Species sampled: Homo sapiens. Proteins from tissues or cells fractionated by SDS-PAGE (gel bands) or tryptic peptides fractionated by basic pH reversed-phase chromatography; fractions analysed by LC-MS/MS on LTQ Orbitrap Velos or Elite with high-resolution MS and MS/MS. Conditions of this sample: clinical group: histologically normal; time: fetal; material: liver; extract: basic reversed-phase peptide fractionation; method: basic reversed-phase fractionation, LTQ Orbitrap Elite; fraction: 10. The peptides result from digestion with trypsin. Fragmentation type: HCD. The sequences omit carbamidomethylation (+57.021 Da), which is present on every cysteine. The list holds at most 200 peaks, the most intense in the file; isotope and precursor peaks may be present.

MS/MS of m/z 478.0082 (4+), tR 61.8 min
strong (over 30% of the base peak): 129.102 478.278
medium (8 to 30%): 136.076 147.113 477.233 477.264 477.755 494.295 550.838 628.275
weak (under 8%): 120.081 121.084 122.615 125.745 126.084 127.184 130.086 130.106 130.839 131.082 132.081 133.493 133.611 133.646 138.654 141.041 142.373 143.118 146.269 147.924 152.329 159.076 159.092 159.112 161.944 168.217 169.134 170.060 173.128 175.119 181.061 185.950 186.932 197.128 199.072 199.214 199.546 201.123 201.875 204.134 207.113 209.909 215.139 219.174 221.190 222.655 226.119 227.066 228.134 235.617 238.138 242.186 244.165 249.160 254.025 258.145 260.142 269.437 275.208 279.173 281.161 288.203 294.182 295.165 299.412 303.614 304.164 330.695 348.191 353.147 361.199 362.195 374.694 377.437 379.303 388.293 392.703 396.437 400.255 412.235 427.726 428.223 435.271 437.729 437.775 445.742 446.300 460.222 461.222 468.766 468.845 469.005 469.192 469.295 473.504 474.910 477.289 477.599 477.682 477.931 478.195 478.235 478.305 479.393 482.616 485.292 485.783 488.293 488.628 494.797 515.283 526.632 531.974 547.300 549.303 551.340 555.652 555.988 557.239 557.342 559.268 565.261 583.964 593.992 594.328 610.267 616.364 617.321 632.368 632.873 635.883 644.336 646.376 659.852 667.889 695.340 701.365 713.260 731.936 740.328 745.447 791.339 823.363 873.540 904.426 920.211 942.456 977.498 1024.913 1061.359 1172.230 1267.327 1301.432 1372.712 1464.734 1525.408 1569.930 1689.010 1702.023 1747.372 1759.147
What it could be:
- EDAMKAYINKVEELKK (secure, 99%)
PTMs: none | Molecular formula: C84H141N21O27S | Calculated mass: 1908.0026 Da | Mass error: +0.5 ppm | Matched intensity: 33% | Backbone bonds with an ion: 14 of 15 | Protein's organism: Homo sapiens | Observed mass: 1908.004 Da
Fragment matches: 147.113 (y1), 275.208 (y2), 388.293 (y3), 646.376 (y5), 745.447 (y6), 873.540 (y7), 494.295 (y8++), 550.838 (y9++), 632.368 (y10++), 667.889 (y11++), 731.936 (y12++), 488.293 (y12+++), 531.974 (y13+++), 555.652 (y14+++), 593.992 (y15+++), 129.102 (y1-H2O), 130.086 (y1-NH3), 485.292 (y8-H2O++), 485.783 (y8-NH3++), 227.066 (b2-H2O), 557.239 (b5-H2O), 628.275 (b6-H2O), 791.339 (b7-H2O), 904.426 (b8-H2O), 473.504 (parent-H2O++++), 228.134 (IN internal), 242.186 (LK internal), 260.142 (MK internal), 348.191 (AYI internal), 136.076 (Y immonium), 130.106 (y1-H2O 13C), 488.628 (y12+++ 13C), 494.797 (y8++ 13C), 551.340 (y9++ 13C), 555.988 (y14+++ 13C), 594.328 (y15+++ 13C), 632.873 (y10++ 13C)